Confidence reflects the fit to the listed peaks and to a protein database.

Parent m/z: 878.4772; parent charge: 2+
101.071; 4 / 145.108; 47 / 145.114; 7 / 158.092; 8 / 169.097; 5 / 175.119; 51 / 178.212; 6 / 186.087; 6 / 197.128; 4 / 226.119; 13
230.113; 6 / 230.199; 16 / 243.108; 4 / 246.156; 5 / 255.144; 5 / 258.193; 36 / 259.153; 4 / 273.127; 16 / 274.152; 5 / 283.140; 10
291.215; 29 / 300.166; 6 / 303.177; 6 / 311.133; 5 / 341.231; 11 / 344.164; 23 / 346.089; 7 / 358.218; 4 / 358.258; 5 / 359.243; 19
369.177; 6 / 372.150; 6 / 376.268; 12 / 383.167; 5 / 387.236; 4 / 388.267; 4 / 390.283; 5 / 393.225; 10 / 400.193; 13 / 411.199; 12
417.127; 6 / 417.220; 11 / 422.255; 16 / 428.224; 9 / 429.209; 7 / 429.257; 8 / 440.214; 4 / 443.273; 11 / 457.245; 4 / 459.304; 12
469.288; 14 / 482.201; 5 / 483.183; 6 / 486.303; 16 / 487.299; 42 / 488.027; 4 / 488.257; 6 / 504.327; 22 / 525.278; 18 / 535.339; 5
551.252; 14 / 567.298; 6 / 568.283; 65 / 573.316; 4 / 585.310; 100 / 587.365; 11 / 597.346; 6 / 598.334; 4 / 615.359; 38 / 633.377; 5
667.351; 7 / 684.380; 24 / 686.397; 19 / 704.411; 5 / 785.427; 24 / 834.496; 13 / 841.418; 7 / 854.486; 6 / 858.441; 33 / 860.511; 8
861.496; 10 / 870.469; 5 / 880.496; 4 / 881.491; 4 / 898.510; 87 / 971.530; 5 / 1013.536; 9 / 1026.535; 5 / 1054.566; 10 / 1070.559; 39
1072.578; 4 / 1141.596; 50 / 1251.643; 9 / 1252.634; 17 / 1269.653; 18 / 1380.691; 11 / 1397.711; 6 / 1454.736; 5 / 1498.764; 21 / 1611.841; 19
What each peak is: {"y1 +R": 175.119, "y2 +Q": 303.177, "y4 +GG": 417.220, "y5 +A": 488.257, "y6 +P": 585.310, "y7 +V": 684.380, "y8 +T": 785.427, "y9 +L": 898.510, "y10 +D": 1013.536, "y11 +G": 1070.559, "y12 +A": 1141.596, "y13 +Q": 1269.653, "y14 +Q": 1397.711, "y15 +T": 1498.764, "b1 +[iTRAQ4plex]-L": 258.193, "b2 +T": 359.243, "b3 +Q": 487.299, "b4 +Q": 615.359, "b5 +A": 686.397, "b7 +GD": 858.441, "b8 +L": 971.530, "b9 +T": 1072.578, "y1-NH3": 158.092, "y4-NH3": 400.193, "y6-NH3": 568.283, "y7-NH3": 667.351, "y9-H2O": 880.496, "y9-NH3": 881.491, "y13-H2O": 1251.643, "y13-NH3": 1252.634, "y14-NH3": 1380.691, "b2-H2O": 341.231, "b3-H2O": 469.288, "b4-H2O": 597.346, "b4-NH3": 598.334, "b7-NH3": 841.418, "b9-H2O": 1054.566, "a1": 230.199, "a3": 459.304, "a4": 587.365, "internal-PA": 169.097, "internal-GQ": 186.087, "internal-VP": 197.128, "internal-PAG": 226.119, "internal-TQ": 230.113, "internal-GGQ": 243.108, "internal-PAGG": 283.140, "internal-QAGD": 372.150, "internal-PAGGQ": 411.199, "internal-TQQA": 429.209, "immonium Q": 101.071, "intact tag": 145.108}
Interpretation: [iTRAQ4plex]-LTQQAGDLTVPAGGQR
Conf.: 0.99
Modifications: an iTRAQ 4-plex tag on the N-terminus
Elemental formula: C71[13C]3H126N23[15N]O25
Precursor error: +0.1 ppm
Explained intensity: 71%
Bond coverage: 14 of 15
Protein: Arfaptin-1 (Arfip1, G5E8V9)
Residues: 88-103
Precursor neutral mass: 1754.940 Da

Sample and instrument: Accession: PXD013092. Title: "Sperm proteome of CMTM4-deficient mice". The sample is from Mus musculus. Sample conditions: material: sperm; itraq mix: Cmtm4 knockout and wild type. The sample was digested using trypsin. Measured on Q Exactive.